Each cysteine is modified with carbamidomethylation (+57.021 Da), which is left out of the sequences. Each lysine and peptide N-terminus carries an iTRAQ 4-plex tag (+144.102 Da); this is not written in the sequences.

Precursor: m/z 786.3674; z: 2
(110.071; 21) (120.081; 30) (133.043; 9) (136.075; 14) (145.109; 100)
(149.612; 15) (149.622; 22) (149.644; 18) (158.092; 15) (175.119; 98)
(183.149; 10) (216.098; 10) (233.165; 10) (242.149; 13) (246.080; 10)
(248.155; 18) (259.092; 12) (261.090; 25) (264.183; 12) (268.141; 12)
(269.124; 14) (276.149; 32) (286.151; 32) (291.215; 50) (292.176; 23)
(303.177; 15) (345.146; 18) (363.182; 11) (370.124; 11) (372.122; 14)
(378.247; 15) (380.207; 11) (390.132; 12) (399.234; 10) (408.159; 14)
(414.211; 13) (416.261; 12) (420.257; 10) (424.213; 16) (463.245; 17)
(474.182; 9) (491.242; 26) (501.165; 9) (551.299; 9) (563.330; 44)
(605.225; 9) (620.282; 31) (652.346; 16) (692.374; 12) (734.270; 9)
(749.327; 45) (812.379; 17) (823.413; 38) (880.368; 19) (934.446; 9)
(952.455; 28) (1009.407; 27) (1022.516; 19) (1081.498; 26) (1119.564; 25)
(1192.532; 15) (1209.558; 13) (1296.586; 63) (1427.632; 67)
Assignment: MSQEEMEFIQR
Est. probability: 99%
Calculated monoisotopic mass: 1570.7241 Da; Error: -2.5 ppm; Cleavages seen: 10 of 10; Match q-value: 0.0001; Observed mass: 1570.720 Da; Termini: one end was not made by the enzyme
Fragment annotation: 145.109 whole tag, 175.119 y1, 1296.586 y10, 749.327 b5, 563.330 y4, 823.413 y6, 276.149 b1, 286.151 y2-NH3, 620.282 b4, 120.081 imm F, 952.455 y7, 1009.407 b7, 491.242 b3, 1081.498 y8, 261.090 int EM, 880.368 b6, 248.155 a1, 463.245 a3, 1192.532 y9-NH3, 158.092 y1-NH3, 303.177 y2, 372.122 int EEM-H2O, 408.159 int MEF, 1209.558 y9, 242.149 int IQ, 390.132 int EEM, 692.374 y5, 416.261 y3, 259.092 int EE, 363.182 b2, 216.098 int SQ, 399.234 y3-NH3, 474.182 int SQEE, 934.446 y7-H2O

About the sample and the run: The origin of the sample is Mus musculus. The digesting enzyme was trypsin. MS/MS acquired on Q Exactive.